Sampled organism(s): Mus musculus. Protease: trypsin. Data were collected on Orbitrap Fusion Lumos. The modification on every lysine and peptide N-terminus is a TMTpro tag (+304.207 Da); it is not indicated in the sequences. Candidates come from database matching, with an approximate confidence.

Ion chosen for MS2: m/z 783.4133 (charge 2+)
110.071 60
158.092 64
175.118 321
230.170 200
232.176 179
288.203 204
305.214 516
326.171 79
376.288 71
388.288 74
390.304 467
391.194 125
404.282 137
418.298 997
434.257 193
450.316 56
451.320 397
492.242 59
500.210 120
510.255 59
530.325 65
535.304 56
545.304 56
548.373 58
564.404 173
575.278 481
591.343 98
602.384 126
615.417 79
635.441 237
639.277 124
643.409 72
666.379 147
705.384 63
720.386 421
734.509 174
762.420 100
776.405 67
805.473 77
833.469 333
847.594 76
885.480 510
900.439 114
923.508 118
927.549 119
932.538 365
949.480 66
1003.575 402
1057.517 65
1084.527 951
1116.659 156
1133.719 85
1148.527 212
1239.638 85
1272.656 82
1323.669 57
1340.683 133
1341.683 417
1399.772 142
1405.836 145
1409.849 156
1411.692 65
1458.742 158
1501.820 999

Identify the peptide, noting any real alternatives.
1) LPSPLDM[Oxidation]TSER: 99%

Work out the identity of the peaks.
{"y1-NH3": 158.092, "y1": 175.118, "intact tag": 305.214, "internal PLD": 326.171, "a1": 390.304, "y3": 391.194, "b1": 418.298, "y4": 492.242, "internal PSPLD": 510.255, "y5-CH4SO": 575.278, "b3": 602.384, "y5": 639.277, "y8-CH4SO": 900.439, "b6": 927.549, "y10-CH4SO": 1084.527, "y10": 1148.527}